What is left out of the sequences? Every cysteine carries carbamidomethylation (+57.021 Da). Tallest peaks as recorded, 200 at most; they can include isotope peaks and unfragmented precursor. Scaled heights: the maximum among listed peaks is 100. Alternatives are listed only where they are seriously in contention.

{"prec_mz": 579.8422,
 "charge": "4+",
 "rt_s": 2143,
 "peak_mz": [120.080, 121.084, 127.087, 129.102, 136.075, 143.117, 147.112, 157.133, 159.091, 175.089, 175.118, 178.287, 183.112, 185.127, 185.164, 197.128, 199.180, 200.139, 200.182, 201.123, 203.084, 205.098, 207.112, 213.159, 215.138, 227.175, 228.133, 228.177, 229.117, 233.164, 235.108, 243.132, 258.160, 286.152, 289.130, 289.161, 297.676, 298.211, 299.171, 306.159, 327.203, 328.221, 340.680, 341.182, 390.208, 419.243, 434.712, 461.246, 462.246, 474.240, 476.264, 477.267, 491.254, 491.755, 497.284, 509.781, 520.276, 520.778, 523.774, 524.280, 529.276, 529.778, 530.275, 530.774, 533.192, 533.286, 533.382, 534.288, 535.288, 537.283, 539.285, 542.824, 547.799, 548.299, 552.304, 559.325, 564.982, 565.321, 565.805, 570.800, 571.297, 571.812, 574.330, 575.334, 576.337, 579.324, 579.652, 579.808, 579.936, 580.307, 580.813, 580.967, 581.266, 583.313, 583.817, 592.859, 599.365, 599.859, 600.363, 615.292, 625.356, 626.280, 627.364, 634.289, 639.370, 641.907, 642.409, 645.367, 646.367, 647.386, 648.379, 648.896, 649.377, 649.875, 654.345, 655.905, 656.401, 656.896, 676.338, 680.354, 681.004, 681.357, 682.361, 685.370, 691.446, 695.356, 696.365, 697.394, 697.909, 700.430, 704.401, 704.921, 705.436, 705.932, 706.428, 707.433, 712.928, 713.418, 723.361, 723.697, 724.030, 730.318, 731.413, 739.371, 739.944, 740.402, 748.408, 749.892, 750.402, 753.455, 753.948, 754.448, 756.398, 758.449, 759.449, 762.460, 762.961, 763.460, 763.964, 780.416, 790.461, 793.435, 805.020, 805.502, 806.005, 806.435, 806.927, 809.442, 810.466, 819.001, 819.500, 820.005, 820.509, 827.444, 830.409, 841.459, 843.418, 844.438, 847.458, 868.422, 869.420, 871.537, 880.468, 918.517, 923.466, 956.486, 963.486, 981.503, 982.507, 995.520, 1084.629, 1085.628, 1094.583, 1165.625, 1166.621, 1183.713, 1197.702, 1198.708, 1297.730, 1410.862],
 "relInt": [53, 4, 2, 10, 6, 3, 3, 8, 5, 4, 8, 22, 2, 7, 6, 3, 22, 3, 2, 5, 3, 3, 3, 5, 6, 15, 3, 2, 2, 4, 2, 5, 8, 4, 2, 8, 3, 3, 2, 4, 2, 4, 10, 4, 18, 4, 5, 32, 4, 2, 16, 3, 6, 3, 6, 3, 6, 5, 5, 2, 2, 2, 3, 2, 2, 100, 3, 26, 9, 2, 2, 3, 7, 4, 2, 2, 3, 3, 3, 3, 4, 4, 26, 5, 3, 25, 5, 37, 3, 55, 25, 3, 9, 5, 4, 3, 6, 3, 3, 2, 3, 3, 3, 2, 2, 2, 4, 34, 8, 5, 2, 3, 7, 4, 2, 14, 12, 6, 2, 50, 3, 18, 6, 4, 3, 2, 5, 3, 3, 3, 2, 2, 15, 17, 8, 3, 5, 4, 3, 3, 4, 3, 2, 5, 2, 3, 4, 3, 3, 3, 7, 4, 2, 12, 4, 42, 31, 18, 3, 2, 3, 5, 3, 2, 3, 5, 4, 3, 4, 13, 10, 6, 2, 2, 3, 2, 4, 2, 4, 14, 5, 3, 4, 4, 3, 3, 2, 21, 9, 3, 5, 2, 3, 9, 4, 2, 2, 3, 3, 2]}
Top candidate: LITSDKKVQAILVNIFGGIMR
Posterior probability: 99%
Theoretical neutral mass: 2315.3399 Da
Precursor mass error: -0.1 ppm
From protein: Succinate--CoA ligase [ADP-forming] subunit beta, mitochondrial (Sucla2, Q9Z2I9)
Position in protein: 363-383
Organism: Mus musculus
Measured neutral mass: 2315.340 Da
Annotated peaks: 533.29 y5, 120.08 Imm-F, 680.35 y6, 762.46 b14(2+), 762.96 b14(2+)+i, 534.29 y5+i, 199.18 a2, 763.46 b14(2+)+2i, 681.36 y6+i, 705.93 b13(2+)+i, 476.26 y4, 705.44 b13(2+), 227.18 b2, 655.91 b12(2+), 819.00 b15(2+), 656.40 b12(2+)+i, 819.50 b15(2+)+i, 340.68 y6(2+), 535.29 y5+2i, 157.13 int. AI-CO, 706.43 b13(2+)+2i, 175.12 y1, 753.95 b14-NH3(2+), 185.13 int. AI, 185.16 int. LV-CO, 682.36 y6+2i, 820.01 b15(2+)+2i, 599.37 b11(2+), 215.14 int. IT, 213.16 int. LV, 793.44 y7, 1084.63 b10, 647.39 b12-NH3(2+), 306.16 y2, 341.18 y6(2+)+i, 754.45 b14-NH3(2+)+i, 328.22 b3, 121.08 Imm-F+i, 419.24 y3, 205.10 int. FG, 200.14 int. VQ-CO, 228.13 int. VQ, 763.96 b14(2+)+3i, 298.21 int. AIL, 477.27 y4+i, 697.39 y19(3+), 197.13 int. IT-H2O, 530.28 b5, 753.46 b14-H2O(2+), 542.82 b10(2+), 327.20 int. LVN, 1085.63 b10+i, 299.17 int. VQA, 228.18 b2+i, 200.18 a2+i, 820.51 b15(2+)+3i, 289.13 y2-NH3
Likely also present: WVGGPEIELIAIATGGR (3+, m/z 580.32): 286.15 b2, 289.16 y3, 390.21 y4, 461.25 y5, 574.33 y6, 645.37 y7, 739.37 b7, 758.45 y8, 868.42 b8, 871.54 y9, 981.50 b9, 1094.58 b10, 1165.63 b11

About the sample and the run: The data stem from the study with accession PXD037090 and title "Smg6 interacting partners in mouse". Sample source (organism): Mus musculus. Proteins were digested with trypsin. The fragmentation method was HCD, and the measurements were made on LTQ Orbitrap Elite.